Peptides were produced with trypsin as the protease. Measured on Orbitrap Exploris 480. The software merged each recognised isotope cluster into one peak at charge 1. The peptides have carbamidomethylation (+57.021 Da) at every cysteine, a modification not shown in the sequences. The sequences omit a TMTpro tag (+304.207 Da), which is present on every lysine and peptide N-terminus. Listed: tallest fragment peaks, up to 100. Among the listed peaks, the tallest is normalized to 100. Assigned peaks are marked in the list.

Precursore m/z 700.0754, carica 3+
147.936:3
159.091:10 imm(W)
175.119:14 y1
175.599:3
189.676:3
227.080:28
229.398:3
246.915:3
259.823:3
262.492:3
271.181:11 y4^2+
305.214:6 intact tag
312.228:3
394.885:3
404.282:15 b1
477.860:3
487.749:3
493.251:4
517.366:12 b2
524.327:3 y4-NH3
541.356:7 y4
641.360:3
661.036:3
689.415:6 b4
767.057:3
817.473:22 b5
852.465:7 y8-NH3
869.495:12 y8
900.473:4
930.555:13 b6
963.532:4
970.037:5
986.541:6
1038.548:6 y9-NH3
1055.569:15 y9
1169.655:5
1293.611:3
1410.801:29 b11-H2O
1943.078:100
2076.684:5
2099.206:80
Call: VIGDQLLWGAAEPLRR
ID confidence: confident
Modifications: only the fixed ones
Elemental formula: C89[13C]7H157N25[15N]2O25
Monoisotopic mass: 2097.2019 Da
Mass error: +1.2 ppm
Bond coverage: 9 of 15
Order taken from the database: G3-D4, G9-E12, P13-R15